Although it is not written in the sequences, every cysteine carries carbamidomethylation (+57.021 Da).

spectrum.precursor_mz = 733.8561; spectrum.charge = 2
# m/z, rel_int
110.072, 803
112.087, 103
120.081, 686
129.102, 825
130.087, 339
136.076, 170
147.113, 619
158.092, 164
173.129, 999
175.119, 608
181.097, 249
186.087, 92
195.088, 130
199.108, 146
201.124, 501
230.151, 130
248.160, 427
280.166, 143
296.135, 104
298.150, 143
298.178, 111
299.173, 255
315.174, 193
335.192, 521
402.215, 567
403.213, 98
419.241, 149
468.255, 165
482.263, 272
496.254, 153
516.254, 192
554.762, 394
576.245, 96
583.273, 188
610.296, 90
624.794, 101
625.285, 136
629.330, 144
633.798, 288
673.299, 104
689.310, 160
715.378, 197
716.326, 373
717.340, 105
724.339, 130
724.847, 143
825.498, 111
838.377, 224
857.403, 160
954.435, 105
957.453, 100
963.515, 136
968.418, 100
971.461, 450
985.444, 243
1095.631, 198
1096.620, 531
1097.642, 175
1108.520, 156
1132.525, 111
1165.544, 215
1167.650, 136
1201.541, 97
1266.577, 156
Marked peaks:
imm(H) 110.072
imm(F) 120.081
y1-H2O 129.102
y1-NH3 130.087
y1 147.113
a2 173.129
internal GH 195.088
b2 201.124
y2-H2O 230.151
y2 248.160
internal TGH 296.135
y3 335.192
a5 468.255
y4 482.263
b5 496.254
y9++ 554.762
y10++ 583.273
b6 610.296
y11-H2O++ 624.794
y11-NH3++ 625.285
y5 629.330
y11++ 633.798
b7 724.339
precursor-H2O++ 724.847
b8 838.377
y8-NH3 954.435
a9 957.453
b9-NH3 968.418
y8 971.461
b9 985.444
y9 1108.520
b10 1132.525
y10 1165.544
b11-H2O 1201.541
y11 1266.577
Proposed peptide: SLTGHNNNFFSTK
Reliability: confident, 99%
Formula: C64H95N19O21
Bond coverage: 11 of 12
Protein: Ficolin-1 (FCN1, O00602)
Residues: 247-259
Neutral mass: 1465.698 Da

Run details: Sample species: Homo sapiens. Recorded for this sample: material: liver tissue; method: LC-MS/MS, Q Exactive HF. Ions fragmented via HCD.